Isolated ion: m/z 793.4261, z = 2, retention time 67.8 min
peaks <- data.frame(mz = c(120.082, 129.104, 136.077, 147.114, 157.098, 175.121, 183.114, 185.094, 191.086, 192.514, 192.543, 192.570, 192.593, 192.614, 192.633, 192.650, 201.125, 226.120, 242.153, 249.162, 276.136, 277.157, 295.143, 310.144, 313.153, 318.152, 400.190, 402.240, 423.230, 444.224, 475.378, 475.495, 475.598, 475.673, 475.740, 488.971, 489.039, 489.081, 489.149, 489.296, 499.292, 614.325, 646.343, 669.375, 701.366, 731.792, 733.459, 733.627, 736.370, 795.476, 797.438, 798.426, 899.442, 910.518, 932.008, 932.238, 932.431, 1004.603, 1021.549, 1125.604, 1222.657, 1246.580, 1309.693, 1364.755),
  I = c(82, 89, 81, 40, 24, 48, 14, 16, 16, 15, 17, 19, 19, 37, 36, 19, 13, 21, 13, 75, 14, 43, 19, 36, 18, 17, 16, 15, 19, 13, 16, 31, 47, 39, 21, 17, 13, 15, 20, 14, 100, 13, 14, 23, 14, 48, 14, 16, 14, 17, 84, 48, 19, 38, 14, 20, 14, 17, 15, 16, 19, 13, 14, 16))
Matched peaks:
147.114	y1 +K
310.144	y2 +M(+31.99)
423.230	y3 +L
669.375	y5 +FV
797.438	y7 +GA
910.518	y8 +I
1125.604	y10 +SQ
1222.657	y11 +P
1309.693	y12 +S
277.157	b2 +LY
129.104	y1-18
1021.549	y9-17
646.343	y12-18^2+
249.162	a2
242.153	IGA internal
276.136	GAF internal
295.143	PSQ-18 internal
313.153	PSQ internal
120.082	imm F
136.077	imm Y
Putative IDs: {"LYSPSQIGAFVLM(+31.99)K": 0.90}
PTMs: dioxidation on M13
Elemental formula: C73H116N16O21S
Precursor error: +9.8 ppm
Cleavages seen: 9 of 13
Taxon: Homo sapiens
Residues whose order the peaks leave open: L1-Y2, S5-Q6, G8-A9, F10-V11

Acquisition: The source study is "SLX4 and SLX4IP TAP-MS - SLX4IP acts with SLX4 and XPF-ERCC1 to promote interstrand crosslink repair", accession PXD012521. The sample analysed here came from Homo sapiens. Sample details: strain: HEK293T; material: cells; genotype: stable expression of C-terminal SFB-tagged SLX4IP; treatment: untreated; extract: tandem affinity purification (streptavidin and S-protein beads). The peptides come from proteins digested with trypsin. Mass spectrometer Q Exactive, fragmentation HCD.